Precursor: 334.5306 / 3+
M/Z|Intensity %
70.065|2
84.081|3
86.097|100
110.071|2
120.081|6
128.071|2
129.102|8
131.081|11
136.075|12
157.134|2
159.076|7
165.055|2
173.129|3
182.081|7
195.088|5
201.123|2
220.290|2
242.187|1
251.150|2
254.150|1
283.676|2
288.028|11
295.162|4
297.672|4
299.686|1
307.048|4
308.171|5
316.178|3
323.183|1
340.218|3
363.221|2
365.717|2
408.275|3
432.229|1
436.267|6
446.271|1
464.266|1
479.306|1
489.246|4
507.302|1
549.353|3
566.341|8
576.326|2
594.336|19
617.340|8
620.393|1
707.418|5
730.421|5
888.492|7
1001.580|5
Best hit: LSALKGHLY, 99%
Modified residues: none
Elemental formula: C47H76N12O12
Calculated monoisotopic mass: 1000.5706 Da
Mass error: -0.6 ppm
Explained intensity: 69%
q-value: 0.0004
Protein's organism: Homo sapiens
Measured neutral mass: 1000.570 Da
Annotated peaks: K-NH3 immonium at 84.08 | L/I immonium at 86.10 | H immonium at 110.07 | SA-CO internal at 131.08 | Y immonium at 136.08 | SA internal at 159.08 | a2 at 173.13 | y1 at 182.08 | GH internal at 195.09 | b2 at 201.12 | LK internal at 242.19 | HL internal at 251.15 | b3-H2O at 254.15 | y2 at 295.16 | GHL internal at 308.17 | KGH internal at 323.18 | y6++ at 365.72 | y3 at 432.23 | LKGH internal at 436.27 | y4 at 489.25 | y5 at 617.34 | b7 at 707.42 | y6 at 730.42 | y8 at 888.49 | precursor at 1001.58

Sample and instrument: Sampled organism(s): Homo sapiens. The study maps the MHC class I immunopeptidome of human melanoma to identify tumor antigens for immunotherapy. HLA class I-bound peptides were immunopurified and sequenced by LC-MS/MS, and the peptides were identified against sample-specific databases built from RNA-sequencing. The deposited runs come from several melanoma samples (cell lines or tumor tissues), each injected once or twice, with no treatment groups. Protease treatment was omitted before the peptides were measured. For these measurements the instrument was orbitrap.